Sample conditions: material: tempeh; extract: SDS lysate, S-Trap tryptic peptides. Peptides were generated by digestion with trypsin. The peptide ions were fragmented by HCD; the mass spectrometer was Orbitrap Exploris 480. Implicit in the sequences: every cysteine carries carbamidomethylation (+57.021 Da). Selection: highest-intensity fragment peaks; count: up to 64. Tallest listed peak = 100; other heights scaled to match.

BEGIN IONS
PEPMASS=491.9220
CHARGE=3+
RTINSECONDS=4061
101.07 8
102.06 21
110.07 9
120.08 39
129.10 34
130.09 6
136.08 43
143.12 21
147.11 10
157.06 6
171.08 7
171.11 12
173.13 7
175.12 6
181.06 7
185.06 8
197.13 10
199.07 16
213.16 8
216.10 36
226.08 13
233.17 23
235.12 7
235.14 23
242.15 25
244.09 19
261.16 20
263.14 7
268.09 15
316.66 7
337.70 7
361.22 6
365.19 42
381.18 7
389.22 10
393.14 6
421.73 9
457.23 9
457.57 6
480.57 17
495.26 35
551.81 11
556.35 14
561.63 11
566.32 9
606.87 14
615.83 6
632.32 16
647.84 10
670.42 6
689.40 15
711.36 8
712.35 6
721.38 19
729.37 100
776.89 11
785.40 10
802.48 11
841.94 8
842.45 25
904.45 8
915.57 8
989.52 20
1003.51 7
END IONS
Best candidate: NEGALFLPHFNSK (confidence 0.99)
Chemical formula: C68H100N18O19
Mass error: +2.0 ppm
Peptide ends: one end was not made by the enzyme
Labelled peaks:
147.11	y1
495.26	y4
632.32	y5
316.66	y5 2+
729.37	y6
365.19	y6 2+
421.73	y7 2+
989.52	y8
551.81	y9 2+
615.83	y11 2+
244.09	b2
842.45	b8
129.10	y1-H2O
130.09	y1-NH3
711.36	y6-H2O
712.35	y6-NH3
226.08	b2-H2O
216.10	a2
233.17	internal LF-CO
235.12	internal PH
242.15	internal GAL
261.16	internal LF
389.22	internal GALF
102.06	imm(E)
110.07	imm(H)
120.08	imm(F)